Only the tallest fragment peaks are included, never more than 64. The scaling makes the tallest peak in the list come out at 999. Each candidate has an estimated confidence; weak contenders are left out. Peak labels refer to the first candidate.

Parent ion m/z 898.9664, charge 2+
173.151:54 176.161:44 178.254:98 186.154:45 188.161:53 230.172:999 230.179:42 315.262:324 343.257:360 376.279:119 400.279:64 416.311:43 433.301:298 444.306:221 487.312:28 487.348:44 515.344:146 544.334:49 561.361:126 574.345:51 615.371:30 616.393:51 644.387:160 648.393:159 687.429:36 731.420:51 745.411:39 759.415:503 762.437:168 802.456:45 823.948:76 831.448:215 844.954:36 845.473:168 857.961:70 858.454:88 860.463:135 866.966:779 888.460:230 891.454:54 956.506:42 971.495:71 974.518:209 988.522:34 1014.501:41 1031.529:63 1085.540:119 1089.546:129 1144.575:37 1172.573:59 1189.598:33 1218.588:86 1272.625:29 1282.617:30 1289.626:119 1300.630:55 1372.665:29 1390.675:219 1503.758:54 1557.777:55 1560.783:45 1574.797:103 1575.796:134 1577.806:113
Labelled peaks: y1 at 376.279; y2 at 433.301; y3 at 561.361; y4 at 648.393; y5 at 762.437; b1 at 343.257; b2 at 444.306; b3 at 515.344; b4 at 644.387; b5 at 759.415; b6 at 888.460; y3-NH3 at 544.334; y5-NH3 at 745.411; y6-CH4SO at 845.473; y7-CH4SO at 974.518; y8-CH4SO at 1089.546; y9-CH4SO at 1218.588; y10-CH4SO at 1289.626; y11-CH4SO at 1390.675; b7-CH4SO at 971.495; b8-CH4SO at 1085.540; b9-CH4SO at 1172.573; b10-CH4SO at 1300.630; a1 at 315.262; a2 at 416.311; a3 at 487.348; a4 at 616.393; a5 at 731.420; a6 at 860.463; precursor-CH4SO^2 at 866.966; tag ion at 230.172
Proposed peptide: [TMT6plex]-ITAEDEM[Oxidation]NSQGK[TMT6plex]
Confidence in the match: confident, 99%
Modifications: a TMT 6/10/11-plex tag on the N-terminus, oxidation on M7 and a TMT 6/10/11-plex tag on K12 | Theoretical neutral mass: 1795.9028 Da | Cleavages seen: 11 of 11 | From protein: Methyl-accepting chemotaxis sensory transducer (Dhaf_4040, B8FT34) | Organism: Desulfitobacterium hafniense | Order not fixed by the main ion series: none

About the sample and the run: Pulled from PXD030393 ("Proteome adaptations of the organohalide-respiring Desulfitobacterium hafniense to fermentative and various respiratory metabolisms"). Sample from Desulfitobacterium hafniense DCB-2. Recorded for this sample: strain: DCB-2; material: cells; extract: OFF-Gel peptide fraction; fraction: 01. Proteins were cut into peptides with trypsin. The instrument was Orbitrap Fusion Lumos, and the fragmentation method was HCD.